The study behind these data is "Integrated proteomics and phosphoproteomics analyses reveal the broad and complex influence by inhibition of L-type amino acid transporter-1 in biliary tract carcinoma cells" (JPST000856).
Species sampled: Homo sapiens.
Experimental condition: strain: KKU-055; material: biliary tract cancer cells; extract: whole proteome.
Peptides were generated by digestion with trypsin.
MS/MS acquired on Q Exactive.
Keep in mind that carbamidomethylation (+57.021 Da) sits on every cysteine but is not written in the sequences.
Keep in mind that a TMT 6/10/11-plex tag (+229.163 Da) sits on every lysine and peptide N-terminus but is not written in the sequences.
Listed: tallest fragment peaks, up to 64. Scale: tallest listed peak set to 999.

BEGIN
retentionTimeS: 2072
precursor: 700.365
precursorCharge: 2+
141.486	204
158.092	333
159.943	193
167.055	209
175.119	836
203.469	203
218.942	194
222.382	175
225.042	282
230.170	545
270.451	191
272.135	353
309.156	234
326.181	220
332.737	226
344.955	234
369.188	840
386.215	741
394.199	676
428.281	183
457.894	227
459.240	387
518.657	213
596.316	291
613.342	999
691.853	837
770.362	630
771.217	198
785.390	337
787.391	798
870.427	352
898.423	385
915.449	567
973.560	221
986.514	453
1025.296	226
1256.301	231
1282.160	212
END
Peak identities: 158.092 y1-NH3 | 175.119 y1 | 230.170 cleaved tag | 272.135 y2-NH3 | 369.188 y3-NH3 | 386.215 y3 | 394.199 b5++ | 459.240 b2 | 596.316 y5-NH3 | 613.342 y5 | 691.853 prec-NH3++ | 770.362 b5-NH3 | 785.390 y7 | 787.391 b5 | 898.423 b6-NH3 | 915.449 b6
Top candidate: NDRGDQVPNR
Confidence: 99%
Modified residues: only the fixed ones; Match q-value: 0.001; Source protein: Cell division cycle and apoptosis regulator protein 1 (CCAR1, Q8IX12); Location: 305-314; Organism: Homo sapiens; Observed mass: 1398.715 Da; Order taken from the database: N1-D2, G4-D5, P8-N9